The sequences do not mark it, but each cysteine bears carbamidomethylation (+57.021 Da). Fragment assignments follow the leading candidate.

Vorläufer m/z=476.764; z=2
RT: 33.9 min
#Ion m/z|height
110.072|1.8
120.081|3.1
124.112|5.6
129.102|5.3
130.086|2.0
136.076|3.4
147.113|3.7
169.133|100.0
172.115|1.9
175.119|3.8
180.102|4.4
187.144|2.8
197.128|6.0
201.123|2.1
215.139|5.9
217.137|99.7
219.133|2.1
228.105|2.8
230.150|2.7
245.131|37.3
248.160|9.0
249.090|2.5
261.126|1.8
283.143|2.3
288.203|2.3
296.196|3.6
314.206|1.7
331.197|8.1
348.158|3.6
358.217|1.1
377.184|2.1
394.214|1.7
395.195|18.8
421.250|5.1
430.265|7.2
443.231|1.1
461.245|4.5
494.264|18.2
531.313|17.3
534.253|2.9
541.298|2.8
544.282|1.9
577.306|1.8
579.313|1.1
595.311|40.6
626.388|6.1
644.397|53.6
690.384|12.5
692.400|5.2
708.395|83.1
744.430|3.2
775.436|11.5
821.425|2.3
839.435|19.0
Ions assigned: y1-H2O = 129.10; y1-NH3 = 130.09; y1 = 147.11; int. LT-CO = 187.14; int. LT-H2O = 197.13; int. TV = 201.12; int. LT = 215.14; a2 = 217.14; y2-H2O = 230.15; b2 = 245.13; y2 = 248.16; int. M[Oxidation]T = 249.09; int. LTV-H2O = 296.20; int. LTV = 314.21; y3-CH4SO = 331.20; int. TVM[Oxidation] = 348.16; b3 = 358.22; y3-H2O = 377.18; y3 = 395.20; y4-CH4SO = 430.27; int. LTVM[Oxidation] = 461.25; y4 = 494.26; y5-CH4SO = 531.31; y5-H2O = 577.31; y5 = 595.31; y6-CH4SO = 644.40; y6-H2O = 690.38; y6 = 708.40; y7-CH4SO = 775.44; y7-H2O = 821.43; y7 = 839.44
Match: LMLTVM[Oxidation]TK - 99%
PTMs: oxidation on M6 | Chemical formula: C41H77N9O12S2 | Source protein: Fanconi anemia group E protein (FANCE, Q9HB96) | Location: 492-499 | Residues whose order the peaks leave open: none

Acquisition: In terms of species, the sample is from Homo sapiens. Protein digestion was performed with trypsin. The experiment used HCD for fragmentation.